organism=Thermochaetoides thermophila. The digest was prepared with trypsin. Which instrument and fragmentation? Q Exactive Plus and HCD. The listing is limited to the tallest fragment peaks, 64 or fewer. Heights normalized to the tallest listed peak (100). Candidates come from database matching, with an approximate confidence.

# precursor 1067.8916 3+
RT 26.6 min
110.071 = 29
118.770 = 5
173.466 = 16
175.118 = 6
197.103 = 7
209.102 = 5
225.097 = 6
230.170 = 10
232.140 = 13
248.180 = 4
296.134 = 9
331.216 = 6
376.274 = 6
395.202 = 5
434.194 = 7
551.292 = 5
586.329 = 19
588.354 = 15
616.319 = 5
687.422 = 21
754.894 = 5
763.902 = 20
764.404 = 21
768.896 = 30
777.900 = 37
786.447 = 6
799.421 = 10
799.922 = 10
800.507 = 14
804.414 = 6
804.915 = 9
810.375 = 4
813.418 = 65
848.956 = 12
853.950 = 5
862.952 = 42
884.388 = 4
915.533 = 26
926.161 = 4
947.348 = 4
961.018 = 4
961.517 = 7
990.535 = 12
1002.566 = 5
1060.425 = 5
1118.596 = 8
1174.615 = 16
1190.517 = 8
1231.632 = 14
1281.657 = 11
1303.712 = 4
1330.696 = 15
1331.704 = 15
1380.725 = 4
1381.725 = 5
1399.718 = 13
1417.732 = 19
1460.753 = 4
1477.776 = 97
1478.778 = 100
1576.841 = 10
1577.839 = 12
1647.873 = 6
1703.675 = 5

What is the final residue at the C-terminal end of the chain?
The residue is arginine (R).

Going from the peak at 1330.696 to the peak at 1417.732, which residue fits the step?
The step is 87.036; serine (S) has residue mass 87.032 and matches it.

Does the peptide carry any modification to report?
Reportable modification: yes; a TMT 6/10/11-plex tag on the N-terminus.

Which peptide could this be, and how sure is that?
(tmt)-TTGVVLDSGDGVSHAVPVYQGFTVPNSIR
Conf.: high, 99%

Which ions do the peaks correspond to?
110.071 H immonium, 175.118 y1, 197.103 internal SH-CO, 209.102 internal HA, 225.097 internal SH, 230.170 whole tag, 296.134 internal SHA, 331.216 b1, 395.202 internal VSHA, 551.292 y10-NH3(2+), 586.329 y5, 588.354 b4, 687.422 b5, 768.896 b14-H2O(2+), 777.900 b14(2+), 786.447 y7, 800.507 b6, 804.414 b15-H2O(2+), 804.915 b15-H2O(2+) 13C, 813.418 b15(2+), 853.950 b16-H2O(2+), 862.952 b16(2+), 915.533 b7, 961.018 b18(2+), 961.517 b18(2+) 13C, 990.535 y9, 1002.566 b8, 1118.596 y10, 1174.615 b10, 1231.632 b11, 1281.657 y11, 1330.696 b12, 1331.704 b12 13C, 1380.725 y12, 1381.725 y12 13C, 1399.718 b13-H2O, 1417.732 b13, 1460.753 y13-NH3, 1477.776 y13, 1478.778 y13 13C, 1576.841 y14, 1577.839 y14 13C, 1647.873 y15